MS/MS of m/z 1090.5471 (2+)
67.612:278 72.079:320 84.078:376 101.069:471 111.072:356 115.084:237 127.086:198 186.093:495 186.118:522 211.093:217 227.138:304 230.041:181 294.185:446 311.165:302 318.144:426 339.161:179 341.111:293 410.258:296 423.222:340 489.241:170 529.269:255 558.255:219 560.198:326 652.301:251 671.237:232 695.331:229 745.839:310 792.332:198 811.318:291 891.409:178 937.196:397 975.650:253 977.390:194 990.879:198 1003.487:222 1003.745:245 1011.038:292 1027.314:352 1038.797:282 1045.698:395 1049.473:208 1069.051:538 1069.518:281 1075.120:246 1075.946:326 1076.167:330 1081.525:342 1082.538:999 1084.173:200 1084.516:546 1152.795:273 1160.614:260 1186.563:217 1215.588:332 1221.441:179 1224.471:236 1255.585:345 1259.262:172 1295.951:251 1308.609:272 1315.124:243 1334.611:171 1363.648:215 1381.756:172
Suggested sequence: unidentified

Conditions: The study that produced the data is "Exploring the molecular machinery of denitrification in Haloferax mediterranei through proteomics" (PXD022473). Organism(s): Haloferax mediterranei ATCC 33500. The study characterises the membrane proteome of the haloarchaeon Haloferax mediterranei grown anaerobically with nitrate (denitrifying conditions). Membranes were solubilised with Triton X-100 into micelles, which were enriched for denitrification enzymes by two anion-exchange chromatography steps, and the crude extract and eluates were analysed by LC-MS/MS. Protease: trypsin. The peptide ions were fragmented by CID.